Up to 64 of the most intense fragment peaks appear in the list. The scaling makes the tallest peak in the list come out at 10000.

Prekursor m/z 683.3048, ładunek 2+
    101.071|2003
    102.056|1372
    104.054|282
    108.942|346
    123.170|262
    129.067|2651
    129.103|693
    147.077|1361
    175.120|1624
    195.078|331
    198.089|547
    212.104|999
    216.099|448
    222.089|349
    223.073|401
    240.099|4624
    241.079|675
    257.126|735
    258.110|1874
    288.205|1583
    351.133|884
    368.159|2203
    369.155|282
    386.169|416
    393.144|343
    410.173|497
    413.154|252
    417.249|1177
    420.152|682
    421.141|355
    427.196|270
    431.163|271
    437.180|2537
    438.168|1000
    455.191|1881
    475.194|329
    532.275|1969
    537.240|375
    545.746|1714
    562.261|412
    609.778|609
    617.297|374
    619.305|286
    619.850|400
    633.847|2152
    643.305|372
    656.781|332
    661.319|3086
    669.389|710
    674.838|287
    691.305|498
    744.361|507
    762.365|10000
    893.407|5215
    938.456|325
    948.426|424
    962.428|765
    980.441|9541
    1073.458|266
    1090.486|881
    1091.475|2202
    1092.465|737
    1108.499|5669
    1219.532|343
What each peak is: 762.365 y6, 980.441 y8, 1108.499 y9, 893.407 y7, 240.099 b2-18, 661.319 y5, 368.159 b3-18, 1091.475 y9-17, 101.071 immonium Q, 532.275 y4, 455.191 b4-18, 258.110 b2, 545.746 y9-18^2, 175.120 y1, 288.205 y2, 102.056 a1, 417.249 y3, 1090.486 y9-18, 962.428 y8-18, 257.126 QQ internal, 609.778 y10-18^2, 198.089 QS-18 internal, 744.361 y6-18, 216.099 QS internal, 386.169 b3, 643.305 y5-18, 1219.532 y10-17, 104.054 immonium M
Interpretation: EQQSMTEDEIR
ID confidence: 0.99
Chemical formula: C53H88N16O24S
Theoretical neutral mass: 1364.5878 Da
Precursor error: +5.3 ppm
Bonds covered: 9 of 10
Protein's organism: Acididesulfobacillus acetoxydans
Measured neutral mass: 1364.595 Da
Order not shown by the fragments: E1-Q2

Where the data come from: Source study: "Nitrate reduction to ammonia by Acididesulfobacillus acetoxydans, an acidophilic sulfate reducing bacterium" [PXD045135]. Origin (species): Acididesulfobacillus acetoxydans. Experimental condition: strain: DSM 29876; material: cells; medium: anoxic basal medium with glycerol and yeast extract; time: mid-exponential phase; treatment: sulfate as electron acceptor (20 mM sulfate). Cleavage enzyme: trypsin. Precursors were fragmented using HCD; instrument: Orbitrap Exploris 480.